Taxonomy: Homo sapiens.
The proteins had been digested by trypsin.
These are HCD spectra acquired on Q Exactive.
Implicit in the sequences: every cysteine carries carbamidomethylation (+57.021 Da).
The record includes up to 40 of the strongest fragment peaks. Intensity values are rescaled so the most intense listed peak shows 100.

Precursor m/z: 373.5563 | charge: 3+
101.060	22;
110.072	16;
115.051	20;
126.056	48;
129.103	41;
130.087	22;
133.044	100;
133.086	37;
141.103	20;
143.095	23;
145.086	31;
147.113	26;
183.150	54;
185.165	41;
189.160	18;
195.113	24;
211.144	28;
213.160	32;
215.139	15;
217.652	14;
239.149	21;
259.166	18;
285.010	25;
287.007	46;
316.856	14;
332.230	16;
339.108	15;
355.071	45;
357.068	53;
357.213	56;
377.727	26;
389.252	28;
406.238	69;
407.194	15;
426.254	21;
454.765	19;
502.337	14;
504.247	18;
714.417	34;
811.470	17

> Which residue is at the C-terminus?
Lysine, i.e. K.

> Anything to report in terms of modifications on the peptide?
Yes; a diglycine remnant of ubiquitin on K8.

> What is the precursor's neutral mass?
Multiplying (m/z − 1.00728) by 3 gives a neutral mass of 1117.647 Da.

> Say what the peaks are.
147.11  y1 +K
389.25  y2 +K(gg)
502.34  y3 +I
714.42  y5 +PD
811.47  y6 +P
406.24  y6(2+)
454.77  y7(2+) +P
211.14  b2 +LP
129.10  y1-H2O
130.09  y1-NH3
183.15  a2
407.19  int. PPPD
504.25  int. PPPPD

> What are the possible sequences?
1. LPPPPDIK(gg)K - high

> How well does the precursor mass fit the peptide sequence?
Since the calculated m/z is 373.5571, the error works out to -2.2 ppm.

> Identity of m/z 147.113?
m/z 147.113: y1, the last residue (K), charge 1+.

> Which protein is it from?
RNA-binding protein FXR1 (FXR1, P51114), residues 49 to 57.

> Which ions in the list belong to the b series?
b2.